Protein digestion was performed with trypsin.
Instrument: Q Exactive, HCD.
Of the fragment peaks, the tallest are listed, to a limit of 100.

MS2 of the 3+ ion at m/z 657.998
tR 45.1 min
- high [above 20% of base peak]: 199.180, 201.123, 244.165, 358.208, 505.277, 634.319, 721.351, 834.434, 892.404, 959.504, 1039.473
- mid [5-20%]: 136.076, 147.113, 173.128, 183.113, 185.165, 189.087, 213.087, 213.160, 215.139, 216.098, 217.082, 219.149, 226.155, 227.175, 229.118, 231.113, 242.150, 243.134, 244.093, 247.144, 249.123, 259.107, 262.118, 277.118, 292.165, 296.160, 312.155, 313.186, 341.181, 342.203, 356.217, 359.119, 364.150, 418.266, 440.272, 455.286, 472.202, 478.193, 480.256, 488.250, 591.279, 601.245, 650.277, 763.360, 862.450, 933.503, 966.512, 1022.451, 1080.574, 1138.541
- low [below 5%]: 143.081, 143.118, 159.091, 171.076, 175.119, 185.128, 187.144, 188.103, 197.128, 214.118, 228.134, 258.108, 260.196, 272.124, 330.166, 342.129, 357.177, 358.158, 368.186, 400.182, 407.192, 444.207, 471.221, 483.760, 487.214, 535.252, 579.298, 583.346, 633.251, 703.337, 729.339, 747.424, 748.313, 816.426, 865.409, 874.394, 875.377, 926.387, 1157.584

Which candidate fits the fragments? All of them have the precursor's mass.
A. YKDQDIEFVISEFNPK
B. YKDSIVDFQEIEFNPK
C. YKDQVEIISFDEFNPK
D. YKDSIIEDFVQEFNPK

Select A (YKDQDIEFVISEFNPK).

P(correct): 99%
Labelled peaks: 721.351 -> y6+; 244.165 -> y2+; 834.434 -> y7+; 1039.473 -> b8+; 892.404 -> b7+; 505.277 -> y4+; 358.208 -> y3+; 201.123 -> int(IS); 634.319 -> y5+; 341.181 -> y3-NH3+; 650.277 -> b5+; 1138.541 -> b9+; 219.149 -> int(FV-CO); 147.113 -> y1+; 136.076 -> Imm-Y; 217.082 -> int(SE); 933.503 -> y8+; 185.165 -> int(VI-CO); 229.118 -> int(DI); 359.119 -> int(DQD); 226.155 -> y2-H2O+; 763.360 -> b6+; 262.118 -> int(FN); 247.144 -> int(FV); 244.093 -> int(DQ); 277.118 -> int(EF); 243.134 -> int(IE); 292.165 -> b2+; 183.113 -> int(IS-H2O); 312.155 -> int(ISE-H2O); 478.193 -> int(SEFN); 364.150 -> int(SEF); 249.123 -> int(EF-CO); 173.128 -> int(IS-CO); 189.087 -> int(SE-CO); 488.250 -> y4-NH3+; 1080.574 -> y9+; 213.160 -> int(VI); 215.139 -> int(IE-CO); 472.202 -> int(DQDI); 259.107 -> int(EF-H2O); 216.098 -> int(DQ-CO); 1022.451 -> b8-NH3+; 487.214 -> int(KDQD); 357.177 -> int(QDI); 535.252 -> b4+; 407.192 -> b3+; 330.166 -> int(ISE); 874.394 -> b7-H2O+; 875.377 -> b7-NH3+; 358.158 -> int(DIE); 816.426 -> y7-H2O+; 633.251 -> b5-NH3+; 703.337 -> y6-H2O+
Apparently also in the isolation window: LIEVIAGVNTPDETVSAIK (3+), giving 227.175 -> b2+; 260.196 -> y2+; 356.217 -> b3+; 418.266 -> y4+; 455.286 -> b4+; 747.424 -> y7+; 862.450 -> y8+; 959.504 -> y9+